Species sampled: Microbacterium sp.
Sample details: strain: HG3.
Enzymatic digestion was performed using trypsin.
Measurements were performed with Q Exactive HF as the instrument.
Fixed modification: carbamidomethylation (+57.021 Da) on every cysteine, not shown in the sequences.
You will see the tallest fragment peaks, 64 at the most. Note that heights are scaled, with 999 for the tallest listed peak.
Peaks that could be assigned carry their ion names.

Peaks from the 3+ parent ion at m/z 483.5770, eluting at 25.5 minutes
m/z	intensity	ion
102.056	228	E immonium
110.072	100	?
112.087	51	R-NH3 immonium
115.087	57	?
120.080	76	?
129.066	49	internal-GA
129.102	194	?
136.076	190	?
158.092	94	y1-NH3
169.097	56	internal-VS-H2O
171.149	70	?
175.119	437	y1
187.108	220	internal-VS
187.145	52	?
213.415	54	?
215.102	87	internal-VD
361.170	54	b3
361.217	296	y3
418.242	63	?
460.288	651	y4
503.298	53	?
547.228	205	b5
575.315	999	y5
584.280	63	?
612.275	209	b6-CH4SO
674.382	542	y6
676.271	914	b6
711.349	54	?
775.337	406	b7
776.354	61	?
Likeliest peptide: RM[Oxidation]GADEVVDVSVR - 99%
Modifications: oxidation on M2
Elemental formula: C58H101N19O22S
Calculated monoisotopic mass: 1447.7089 Da
Bond coverage: 8 of 12
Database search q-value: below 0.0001
Measured neutral mass: 1447.709 Da
Residues the ladder does not order: R1-G3, A4-D5, S11-V12